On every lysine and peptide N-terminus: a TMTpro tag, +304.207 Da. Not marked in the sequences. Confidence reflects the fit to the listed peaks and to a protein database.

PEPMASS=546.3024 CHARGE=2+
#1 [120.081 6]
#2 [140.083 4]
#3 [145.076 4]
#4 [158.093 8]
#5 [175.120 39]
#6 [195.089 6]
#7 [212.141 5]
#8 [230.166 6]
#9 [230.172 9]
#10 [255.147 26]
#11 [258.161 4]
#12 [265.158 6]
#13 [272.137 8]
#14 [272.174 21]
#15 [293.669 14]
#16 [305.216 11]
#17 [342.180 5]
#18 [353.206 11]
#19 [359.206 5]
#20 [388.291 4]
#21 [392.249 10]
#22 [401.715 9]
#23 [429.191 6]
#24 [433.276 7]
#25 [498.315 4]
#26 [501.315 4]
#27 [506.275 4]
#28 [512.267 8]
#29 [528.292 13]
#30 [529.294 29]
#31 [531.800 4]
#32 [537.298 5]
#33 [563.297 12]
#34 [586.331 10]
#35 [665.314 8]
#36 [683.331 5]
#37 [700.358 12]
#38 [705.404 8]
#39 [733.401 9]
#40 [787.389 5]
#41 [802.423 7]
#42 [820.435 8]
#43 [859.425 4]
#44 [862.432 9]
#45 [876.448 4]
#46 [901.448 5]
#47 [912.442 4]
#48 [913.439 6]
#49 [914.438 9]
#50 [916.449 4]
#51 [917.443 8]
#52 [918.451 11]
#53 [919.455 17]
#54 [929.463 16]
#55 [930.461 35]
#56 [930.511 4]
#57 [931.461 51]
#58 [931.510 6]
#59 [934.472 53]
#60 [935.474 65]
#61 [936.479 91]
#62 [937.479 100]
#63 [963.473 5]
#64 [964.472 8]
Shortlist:
1. SHGFSPR (confidence 99%)
PTMs: only the fixed ones
Molecular formula: C42[13C]7H75N13[15N]2O13
Theoretical neutral mass: 1090.5844 Da
Error: +5.3 ppm
Cleavages seen: 6 of 6
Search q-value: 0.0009
Order taken from the database: none
Peak identities:
175.120 → y1
272.174 → y2
359.206 → y3
506.275 → y4
563.297 → y5
700.358 → y6
392.249 → b1
586.331 → b3
733.401 → b4
820.435 → b5
158.093 → y1-NH3
255.147 → y2-NH3
342.180 → y3-NH3
683.331 → y6-NH3
802.423 → b5-H2O
401.715 → b5-H2O^2
501.315 → a2
705.404 → a4
537.298 → precursor-H2O^2
429.191 → int(HGFS)
120.081 → immonium F
305.216 → cleaved tag

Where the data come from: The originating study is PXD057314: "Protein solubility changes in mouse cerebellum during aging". The specimen is from Mus musculus. Digested with trypsin. The instrument was Orbitrap Exploris 480, and the fragmentation method was HCD.